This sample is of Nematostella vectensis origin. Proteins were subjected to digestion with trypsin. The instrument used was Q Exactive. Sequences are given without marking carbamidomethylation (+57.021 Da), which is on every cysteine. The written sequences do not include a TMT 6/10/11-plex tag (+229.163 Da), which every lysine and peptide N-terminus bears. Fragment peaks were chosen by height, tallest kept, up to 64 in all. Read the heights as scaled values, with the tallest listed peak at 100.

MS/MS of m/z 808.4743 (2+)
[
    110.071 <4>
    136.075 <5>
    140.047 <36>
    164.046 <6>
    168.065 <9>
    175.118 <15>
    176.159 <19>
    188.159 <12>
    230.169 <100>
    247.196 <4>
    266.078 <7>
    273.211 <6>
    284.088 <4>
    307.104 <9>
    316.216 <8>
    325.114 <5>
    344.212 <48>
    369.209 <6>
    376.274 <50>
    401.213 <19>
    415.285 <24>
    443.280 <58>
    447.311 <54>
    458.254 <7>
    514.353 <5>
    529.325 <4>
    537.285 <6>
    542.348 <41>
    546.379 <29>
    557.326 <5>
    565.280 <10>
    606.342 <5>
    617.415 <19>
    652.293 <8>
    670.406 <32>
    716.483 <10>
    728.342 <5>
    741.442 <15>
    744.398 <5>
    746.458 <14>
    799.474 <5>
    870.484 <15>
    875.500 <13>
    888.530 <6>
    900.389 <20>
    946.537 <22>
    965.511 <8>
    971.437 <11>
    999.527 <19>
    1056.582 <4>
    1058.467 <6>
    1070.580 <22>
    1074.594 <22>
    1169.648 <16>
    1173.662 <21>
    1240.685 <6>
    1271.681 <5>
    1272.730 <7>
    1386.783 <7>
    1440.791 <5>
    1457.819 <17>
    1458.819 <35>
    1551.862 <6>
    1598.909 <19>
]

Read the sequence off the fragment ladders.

Precursor m/z = 808.4743, charge = 2+, neutral mass = 1614.934 Da.

Take water plus a proton (19.018) as the start and read the y series from the C-terminus:
y1 376.274: +357.256 = K(+229.16)
y2 447.311: +71.037 = A
y3 546.379: +99.068 = V
y4 617.415: +71.036 = A
y5 746.458: +129.043 = E
y6 875.500: +129.042 = E
y7 946.537: +71.037 = A
y8 1074.594: +128.057 = Q
y9 1173.662: +99.068 = V
y10 1272.730: +99.068 = V
From the final y ion to the whole peptide (MH+): 343.21 = N with the terminal +229.16

We read the b series from the N-terminus, starting from a proton (1.007):
b1 344.212: +343.205 = N with the terminal +229.16
b2 443.280: +99.068 = V
b3 542.348: +99.068 = V
b4 670.406: +128.058 = Q
b5 741.442: +71.036 = A
b6 870.484: +129.042 = E
b7 999.527: +129.043 = E

The matched sequence, NVVQAEEAVAK, has a theoretical mass of 1614.935 Da.

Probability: 0.99
Peak identities:
| m/z | ion |
|---|---|
| 230.169 | cleaved tag |
| 316.216 | a1 |
| 344.212 | b1 |
| 376.274 | y1 |
| 415.285 | a2 |
| 443.280 | b2 |
| 447.311 | y2 |
| 514.353 | a3 |
| 542.348 | b3 |
| 546.379 | y3 |
| 617.415 | y4 |
| 670.406 | b4 |
| 741.442 | b5 |
| 746.458 | y5 |
| 870.484 | b6 |
| 875.500 | y6 |
| 946.537 | y7 |
| 999.527 | b7 |
| 1056.582 | y8-H2O |
| 1074.594 | y8 |
| 1173.662 | y9 |
| 1272.730 | y10 |